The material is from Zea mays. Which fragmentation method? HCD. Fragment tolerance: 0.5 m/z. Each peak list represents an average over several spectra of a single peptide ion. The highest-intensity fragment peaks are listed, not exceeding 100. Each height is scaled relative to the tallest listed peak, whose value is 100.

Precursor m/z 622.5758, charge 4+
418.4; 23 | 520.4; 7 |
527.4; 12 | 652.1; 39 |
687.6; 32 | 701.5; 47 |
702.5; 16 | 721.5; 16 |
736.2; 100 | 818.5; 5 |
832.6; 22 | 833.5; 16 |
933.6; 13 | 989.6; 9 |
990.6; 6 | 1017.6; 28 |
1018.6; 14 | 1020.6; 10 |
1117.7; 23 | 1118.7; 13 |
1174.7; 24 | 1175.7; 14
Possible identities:
- LFEHPPPQAPAGAGPSTMTVTRPK (confidence 99%)
Modifications: none
Molecular formula: C111H175N31O32S
Intensity explained: 89%
Backbone bonds with an ion: 12 of 23
Order not fixed by the main ion series: L1-H4, Q8-A9, G12-A13, T19-K24
Ion assignments: 736.2 = y15^2+, 701.5 = y6, 652.1 = y13^2+, 687.6 = y14^2+, 1017.6 = b9, 1174.7 = y11, 1117.7 = y10, 832.6 = y7, 702.5 = y6 M+1, 721.5 = b6, 1018.6 = b9 M+1, 1175.7 = y11 M+1, 933.6 = y8, 1118.7 = y10 M+1, 527.4 = b4, 1020.6 = y9, 989.6 = a9, 818.5 = b7